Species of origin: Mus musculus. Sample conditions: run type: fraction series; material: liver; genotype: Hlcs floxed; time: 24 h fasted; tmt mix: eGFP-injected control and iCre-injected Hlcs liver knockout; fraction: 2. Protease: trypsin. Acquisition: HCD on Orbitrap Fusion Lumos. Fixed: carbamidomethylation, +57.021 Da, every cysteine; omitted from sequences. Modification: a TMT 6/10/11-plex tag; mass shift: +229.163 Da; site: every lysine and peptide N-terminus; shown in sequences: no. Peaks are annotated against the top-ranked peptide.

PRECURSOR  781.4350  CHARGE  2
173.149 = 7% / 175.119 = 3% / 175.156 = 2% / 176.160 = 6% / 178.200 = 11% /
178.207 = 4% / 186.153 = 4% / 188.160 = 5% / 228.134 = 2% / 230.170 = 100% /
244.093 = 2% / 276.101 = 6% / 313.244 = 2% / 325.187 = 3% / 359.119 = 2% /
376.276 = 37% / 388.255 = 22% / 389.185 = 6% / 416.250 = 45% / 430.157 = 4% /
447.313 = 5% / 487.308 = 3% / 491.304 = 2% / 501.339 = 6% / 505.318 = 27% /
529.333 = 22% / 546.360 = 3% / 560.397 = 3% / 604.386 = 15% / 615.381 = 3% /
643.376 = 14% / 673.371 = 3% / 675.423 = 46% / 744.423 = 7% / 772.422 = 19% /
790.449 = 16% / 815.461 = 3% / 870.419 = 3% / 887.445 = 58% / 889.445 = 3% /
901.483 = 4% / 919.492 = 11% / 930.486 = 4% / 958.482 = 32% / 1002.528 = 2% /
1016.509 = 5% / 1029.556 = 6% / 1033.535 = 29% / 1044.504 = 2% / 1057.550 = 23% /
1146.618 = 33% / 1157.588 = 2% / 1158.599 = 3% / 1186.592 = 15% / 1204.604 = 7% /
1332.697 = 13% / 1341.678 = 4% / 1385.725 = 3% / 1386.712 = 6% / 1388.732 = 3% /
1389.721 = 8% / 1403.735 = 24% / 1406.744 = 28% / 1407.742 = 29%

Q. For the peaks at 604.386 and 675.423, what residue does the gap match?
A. The distance between the peaks is 71.037, which fits the residue mass of alanine (A), 71.037.

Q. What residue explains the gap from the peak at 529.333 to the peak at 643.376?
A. The gap comes to 114.043. The residue that fits is asparagine (N), residue mass 114.043.

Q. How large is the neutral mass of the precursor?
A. Result 1560.855 Da; calc: (m/z − 1.00728) × 2.

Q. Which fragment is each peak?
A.
228.134  internal LN
230.170  intact tag
244.093  internal NE
359.119  internal NEN[Deamidated]
376.276  y1
388.255  a1
416.250  b1
430.157  internal NEN[Deamidated]A
487.308  y2-H2O
501.339  a2
505.318  y2
529.333  b2
604.386  y3
615.381  a3
643.376  b3
675.423  y4
744.423  a4
772.422  b4
790.449  y5
870.419  b5-NH3
887.445  b5
901.483  y6-H2O
919.492  y6
930.486  a6
958.482  b6
1016.509  y7-NH3
1029.556  a7
1033.535  y7
1057.550  b7
1146.618  y8
1158.599  a8
1186.592  b8

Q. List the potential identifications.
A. WLNEN[Deamidated]AVEK
Match confidence: confident, 99%

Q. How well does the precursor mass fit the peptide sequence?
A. Taking 781.4350 as the calculated m/z, the error equals +0.1 ppm.

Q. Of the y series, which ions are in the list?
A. y1, y2, y3, y4, y5, y6, y7 and y8.

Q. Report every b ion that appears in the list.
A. b1, b2, b3, b4, b5, b6, b7 and b8.